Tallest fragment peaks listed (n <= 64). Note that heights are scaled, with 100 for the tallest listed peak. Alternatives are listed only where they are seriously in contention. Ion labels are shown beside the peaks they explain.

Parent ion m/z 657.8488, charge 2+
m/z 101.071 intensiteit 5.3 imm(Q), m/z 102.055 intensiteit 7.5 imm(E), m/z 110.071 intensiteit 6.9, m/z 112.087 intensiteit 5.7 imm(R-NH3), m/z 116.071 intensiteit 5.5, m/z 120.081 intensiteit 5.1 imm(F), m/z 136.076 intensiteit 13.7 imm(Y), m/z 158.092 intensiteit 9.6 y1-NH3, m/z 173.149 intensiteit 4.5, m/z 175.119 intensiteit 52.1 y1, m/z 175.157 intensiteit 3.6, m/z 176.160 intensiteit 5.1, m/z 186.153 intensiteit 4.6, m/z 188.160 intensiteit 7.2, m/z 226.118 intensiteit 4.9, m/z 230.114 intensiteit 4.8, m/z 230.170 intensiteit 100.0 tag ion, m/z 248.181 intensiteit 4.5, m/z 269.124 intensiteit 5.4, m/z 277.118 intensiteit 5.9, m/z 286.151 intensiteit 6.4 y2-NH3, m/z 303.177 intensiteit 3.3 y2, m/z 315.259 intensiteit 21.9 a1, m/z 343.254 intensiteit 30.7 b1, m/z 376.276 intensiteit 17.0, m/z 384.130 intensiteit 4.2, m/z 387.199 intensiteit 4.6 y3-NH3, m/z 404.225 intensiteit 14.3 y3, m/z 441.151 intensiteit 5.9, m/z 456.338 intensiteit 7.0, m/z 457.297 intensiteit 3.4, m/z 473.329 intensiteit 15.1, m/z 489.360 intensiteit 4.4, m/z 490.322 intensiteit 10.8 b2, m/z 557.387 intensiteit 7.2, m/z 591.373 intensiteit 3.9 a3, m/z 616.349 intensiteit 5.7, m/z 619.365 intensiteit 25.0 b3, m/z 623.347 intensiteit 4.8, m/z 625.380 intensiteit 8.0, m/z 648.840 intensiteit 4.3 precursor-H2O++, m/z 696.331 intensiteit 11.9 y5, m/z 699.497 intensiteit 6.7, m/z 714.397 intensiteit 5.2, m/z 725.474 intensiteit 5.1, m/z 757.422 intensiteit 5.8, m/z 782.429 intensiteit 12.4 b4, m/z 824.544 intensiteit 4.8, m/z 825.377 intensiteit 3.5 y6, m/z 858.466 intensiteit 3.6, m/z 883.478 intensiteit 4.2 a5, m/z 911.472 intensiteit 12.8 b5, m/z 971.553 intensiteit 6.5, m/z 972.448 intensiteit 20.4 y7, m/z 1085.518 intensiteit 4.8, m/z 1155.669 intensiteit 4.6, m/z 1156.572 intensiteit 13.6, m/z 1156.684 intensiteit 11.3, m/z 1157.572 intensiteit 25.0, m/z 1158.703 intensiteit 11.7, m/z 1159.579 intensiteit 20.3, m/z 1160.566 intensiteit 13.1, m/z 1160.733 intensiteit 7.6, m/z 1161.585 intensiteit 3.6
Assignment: (tmt)-IFEYETQR, almost certain
Calculated mass: 1313.6819 Da | Explained intensity: 57% | Bonds covered: 7 of 7 | Residues the ladder does not order: none

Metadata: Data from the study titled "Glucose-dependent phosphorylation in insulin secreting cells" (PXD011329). The sample is from Rattus norvegicus. Conditions of this sample: strain: INS-1E; material: cell lysate; medium: Krebs-Ringer bicarbonate HEPES buffer; multiplexed conditions: high glucose 16.7 mM and low glucose 2.5 mM at 5, 30 and 60 min. Digestion protease: trypsin. These spectra were measured on LTQ Orbitrap Elite.